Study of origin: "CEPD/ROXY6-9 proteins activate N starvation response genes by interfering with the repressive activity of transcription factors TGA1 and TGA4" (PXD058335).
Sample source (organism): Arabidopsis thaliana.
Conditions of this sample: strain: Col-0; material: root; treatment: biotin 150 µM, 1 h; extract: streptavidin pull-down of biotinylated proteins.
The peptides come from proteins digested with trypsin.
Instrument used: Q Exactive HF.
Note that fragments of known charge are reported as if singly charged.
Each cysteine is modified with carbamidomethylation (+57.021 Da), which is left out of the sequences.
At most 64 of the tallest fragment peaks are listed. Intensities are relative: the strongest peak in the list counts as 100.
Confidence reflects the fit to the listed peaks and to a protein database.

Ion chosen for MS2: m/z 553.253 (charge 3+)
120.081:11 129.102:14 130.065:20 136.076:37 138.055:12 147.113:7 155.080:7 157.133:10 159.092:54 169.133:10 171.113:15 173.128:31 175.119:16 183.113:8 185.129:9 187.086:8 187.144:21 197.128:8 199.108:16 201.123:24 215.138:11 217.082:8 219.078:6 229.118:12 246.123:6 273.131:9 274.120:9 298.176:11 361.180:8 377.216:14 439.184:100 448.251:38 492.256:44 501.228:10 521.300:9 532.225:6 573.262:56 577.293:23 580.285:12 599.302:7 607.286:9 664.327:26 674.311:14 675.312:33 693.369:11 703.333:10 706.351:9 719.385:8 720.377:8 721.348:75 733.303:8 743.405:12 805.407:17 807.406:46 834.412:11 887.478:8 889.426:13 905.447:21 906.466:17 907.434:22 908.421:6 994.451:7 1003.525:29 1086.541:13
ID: LDTGNYSWGSEATTR
Match probability: 0.99
Chemical formula: C70H104N20O27 | Matched intensity: 33% | Measured neutral mass: 1656.737 Da | Residues the ladder does not order: L1-D2, T3-N5
Explained peaks:
* 136.076 = Imm-Y
* 159.092 = Imm-W
* 175.119 = y1
* 201.123 = a2
* 229.118 = b2
* 361.180 = y7²⁺
* 377.216 = y3
* 448.251 = y4
* 501.228 = b5
* 577.293 = y5
* 664.327 = y6
* 703.333 = y7-H2O
* 721.348 = y7
* 889.426 = y8-H2O
* 907.434 = y8
* 994.451 = y9